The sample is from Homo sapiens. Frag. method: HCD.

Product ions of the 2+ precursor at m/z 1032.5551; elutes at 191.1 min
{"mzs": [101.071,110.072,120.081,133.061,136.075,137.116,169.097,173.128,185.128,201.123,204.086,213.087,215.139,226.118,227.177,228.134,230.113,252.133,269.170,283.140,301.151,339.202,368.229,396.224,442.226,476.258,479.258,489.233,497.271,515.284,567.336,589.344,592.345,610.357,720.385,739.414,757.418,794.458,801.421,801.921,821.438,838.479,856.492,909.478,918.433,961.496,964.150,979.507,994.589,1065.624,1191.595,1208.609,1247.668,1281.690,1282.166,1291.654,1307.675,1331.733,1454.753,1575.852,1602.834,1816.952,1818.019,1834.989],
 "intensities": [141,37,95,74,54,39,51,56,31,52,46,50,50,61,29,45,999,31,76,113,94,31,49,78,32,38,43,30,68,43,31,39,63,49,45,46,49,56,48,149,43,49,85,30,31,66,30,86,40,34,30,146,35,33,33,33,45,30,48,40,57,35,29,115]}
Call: GPQLTLFVPQHILMTSAPN
Certainty: firm, 99%
Modified residues: none; Formula: C94H150N24O26S; Theoretical neutral mass: 2063.0874 Da; Explained intensity: 67%; Source protein: Beta-galactosidase (GLB1, P16278); Residues: 596-614; Species: Homo sapiens; Observed mass: 2063.096 Da; Residues the ladder does not order: G1-Q3, P9-I12, L13-M14, T15-S16
Peak annotations: imm(Q) (101.071), imm(H) (110.072), imm(F) (120.081), y1+ (133.061), int(AP) (169.097), y2-NH3+ (213.087), int(LT) (215.139), int(PQ) (226.118), int(IL) (227.177), y2+ (230.113), b3+ (283.140), y3+ (301.151), int(PQL) (339.202), a4+ (368.229), b4+ (396.224), int(PQHI) (476.258), b5-H2O+ (479.258), y5+ (489.233), b5+ (497.271), int(PQHIL) (589.344), b6-H2O+ (592.345), b6+ (610.357), int(PQHILM) (720.385), b7-H2O+ (739.414), b7+ (757.418), b8-H2O+ (838.479), b8+ (856.492), b17-NH3++ (909.478), y11+ (1208.609), y12+ (1307.675), b12+ (1331.733), y13+ (1454.753), b17+ (1834.989)